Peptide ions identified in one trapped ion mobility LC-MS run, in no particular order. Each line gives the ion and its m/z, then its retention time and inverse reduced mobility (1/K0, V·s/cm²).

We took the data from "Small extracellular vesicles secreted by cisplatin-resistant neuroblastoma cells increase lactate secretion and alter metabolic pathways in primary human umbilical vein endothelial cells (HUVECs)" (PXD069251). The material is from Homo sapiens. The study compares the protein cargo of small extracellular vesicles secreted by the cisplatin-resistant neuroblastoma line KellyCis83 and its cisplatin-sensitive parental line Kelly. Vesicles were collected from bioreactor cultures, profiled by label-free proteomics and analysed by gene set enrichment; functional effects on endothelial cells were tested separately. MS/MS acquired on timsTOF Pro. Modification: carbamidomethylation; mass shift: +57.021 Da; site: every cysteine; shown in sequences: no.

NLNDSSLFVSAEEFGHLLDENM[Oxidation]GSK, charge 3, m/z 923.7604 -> 1/K0 0.987, RT 53.2 min
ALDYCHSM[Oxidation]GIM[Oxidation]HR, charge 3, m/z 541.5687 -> 1/K0 0.782, RT 11.6 min
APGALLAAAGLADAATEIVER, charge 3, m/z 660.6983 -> 1/K0 0.950, RT 57.2 min
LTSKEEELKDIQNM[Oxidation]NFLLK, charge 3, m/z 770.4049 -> 1/K0 0.915, RT 31.8 min
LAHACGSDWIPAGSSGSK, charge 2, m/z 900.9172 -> 1/K0 1.071, RT 20.4 min
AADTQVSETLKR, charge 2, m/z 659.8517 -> 1/K0 0.987, RT 12.7 min
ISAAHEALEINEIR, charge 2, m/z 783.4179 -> 1/K0 1.044, RT 26.3 min
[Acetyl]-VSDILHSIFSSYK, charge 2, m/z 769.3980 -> 1/K0 1.046, RT 53.0 min
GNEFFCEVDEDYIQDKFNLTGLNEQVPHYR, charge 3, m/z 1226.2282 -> 1/K0 1.102, RT 47.8 min
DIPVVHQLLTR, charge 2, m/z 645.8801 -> 1/K0 0.974, RT 37.4 min
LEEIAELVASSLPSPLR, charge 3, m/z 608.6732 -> 1/K0 0.924, RT 56.7 min
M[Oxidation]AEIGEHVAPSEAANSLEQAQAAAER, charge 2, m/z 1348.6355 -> 1/K0 1.348, RT 30.2 min
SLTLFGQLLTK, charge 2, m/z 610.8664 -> 1/K0 0.924, RT 48.0 min
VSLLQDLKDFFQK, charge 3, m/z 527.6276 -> 1/K0 0.815, RT 54.0 min
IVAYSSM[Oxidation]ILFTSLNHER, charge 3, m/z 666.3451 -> 1/K0 0.933, RT 38.0 min
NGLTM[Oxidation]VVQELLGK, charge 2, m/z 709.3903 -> 1/K0 0.990, RT 55.2 min
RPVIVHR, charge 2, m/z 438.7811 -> 1/K0 0.780, RT 8.8 min
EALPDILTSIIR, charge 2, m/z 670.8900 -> 1/K0 0.953, RT 55.5 min
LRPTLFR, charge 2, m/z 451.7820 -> 1/K0 0.813, RT 19.2 min
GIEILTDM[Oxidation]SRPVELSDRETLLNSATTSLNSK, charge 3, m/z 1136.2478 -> 1/K0 1.123, RT 40.4 min
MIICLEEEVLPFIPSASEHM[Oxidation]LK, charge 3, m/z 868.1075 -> 1/K0 1.112, RT 53.3 min
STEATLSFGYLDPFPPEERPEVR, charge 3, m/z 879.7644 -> 1/K0 0.957, RT 46.3 min
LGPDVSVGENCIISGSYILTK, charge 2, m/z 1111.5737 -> 1/K0 1.222, RT 45.5 min
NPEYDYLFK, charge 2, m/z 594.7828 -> 1/K0 0.930, RT 43.2 min
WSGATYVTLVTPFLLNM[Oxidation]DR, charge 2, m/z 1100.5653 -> 1/K0 1.226, RT 57.3 min
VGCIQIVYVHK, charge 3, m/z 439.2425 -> 1/K0 0.731, RT 24.8 min
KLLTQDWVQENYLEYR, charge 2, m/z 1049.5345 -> 1/K0 1.208, RT 38.7 min
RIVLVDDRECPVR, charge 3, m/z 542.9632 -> 1/K0 0.823, RT 18.7 min
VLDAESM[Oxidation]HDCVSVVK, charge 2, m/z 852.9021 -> 1/K0 1.109, RT 18.9 min
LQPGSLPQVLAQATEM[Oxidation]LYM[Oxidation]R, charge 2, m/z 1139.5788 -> 1/K0 1.240, RT 56.0 min
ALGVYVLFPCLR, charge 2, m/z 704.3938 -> 1/K0 0.978, RT 53.4 min
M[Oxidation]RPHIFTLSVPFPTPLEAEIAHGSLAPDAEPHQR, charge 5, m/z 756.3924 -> 1/K0 1.064, RT 45.6 min
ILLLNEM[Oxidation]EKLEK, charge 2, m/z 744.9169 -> 1/K0 1.080, RT 28.1 min
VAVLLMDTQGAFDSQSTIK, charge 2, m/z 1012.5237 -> 1/K0 1.289, RT 43.3 min
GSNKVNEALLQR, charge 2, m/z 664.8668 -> 1/K0 0.967, RT 15.1 min
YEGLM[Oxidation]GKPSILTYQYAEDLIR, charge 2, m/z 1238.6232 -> 1/K0 1.283, RT 44.6 min
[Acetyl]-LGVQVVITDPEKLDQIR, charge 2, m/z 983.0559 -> 1/K0 1.256, RT 43.2 min
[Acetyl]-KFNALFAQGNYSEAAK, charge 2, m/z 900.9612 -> 1/K0 1.109, RT 33.9 min
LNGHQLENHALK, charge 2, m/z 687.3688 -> 1/K0 0.976, RT 10.8 min
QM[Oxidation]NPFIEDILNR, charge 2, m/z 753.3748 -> 1/K0 1.024, RT 43.7 min
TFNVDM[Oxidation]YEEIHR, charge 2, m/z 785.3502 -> 1/K0 1.025, RT 26.2 min
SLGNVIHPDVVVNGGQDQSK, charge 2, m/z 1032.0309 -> 1/K0 1.167, RT 27.4 min
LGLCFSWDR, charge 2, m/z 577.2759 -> 1/K0 0.883, RT 41.2 min
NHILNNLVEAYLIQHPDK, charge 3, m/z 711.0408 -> 1/K0 0.962, RT 38.9 min
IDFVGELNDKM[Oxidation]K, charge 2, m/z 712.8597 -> 1/K0 1.022, RT 26.7 min
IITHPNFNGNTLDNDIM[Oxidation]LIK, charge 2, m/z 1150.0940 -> 1/K0 1.257, RT 39.0 min
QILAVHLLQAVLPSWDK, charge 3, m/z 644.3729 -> 1/K0 0.901, RT 55.7 min
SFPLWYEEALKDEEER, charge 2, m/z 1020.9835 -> 1/K0 1.217, RT 40.6 min
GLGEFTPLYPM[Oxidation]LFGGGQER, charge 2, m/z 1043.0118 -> 1/K0 1.188, RT 51.2 min
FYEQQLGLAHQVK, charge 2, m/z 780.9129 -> 1/K0 1.048, RT 23.8 min
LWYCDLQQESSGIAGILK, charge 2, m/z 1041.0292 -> 1/K0 1.201, RT 50.3 min
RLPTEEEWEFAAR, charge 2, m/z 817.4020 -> 1/K0 1.046, RT 30.5 min
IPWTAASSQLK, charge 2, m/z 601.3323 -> 1/K0 0.915, RT 27.5 min
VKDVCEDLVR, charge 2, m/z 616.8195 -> 1/K0 0.919, RT 16.7 min
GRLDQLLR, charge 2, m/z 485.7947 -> 1/K0 0.844, RT 22.5 min
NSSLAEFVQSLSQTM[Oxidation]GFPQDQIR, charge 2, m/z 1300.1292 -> 1/K0 1.298, RT 53.0 min
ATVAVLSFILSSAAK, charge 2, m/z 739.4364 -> 1/K0 1.048, RT 55.8 min
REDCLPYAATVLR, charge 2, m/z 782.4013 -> 1/K0 1.026, RT 30.0 min
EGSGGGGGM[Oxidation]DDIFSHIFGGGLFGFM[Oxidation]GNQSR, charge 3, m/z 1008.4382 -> 1/K0 1.026, RT 56.2 min
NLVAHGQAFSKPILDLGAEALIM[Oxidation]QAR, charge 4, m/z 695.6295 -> 1/K0 0.980, RT 44.1 min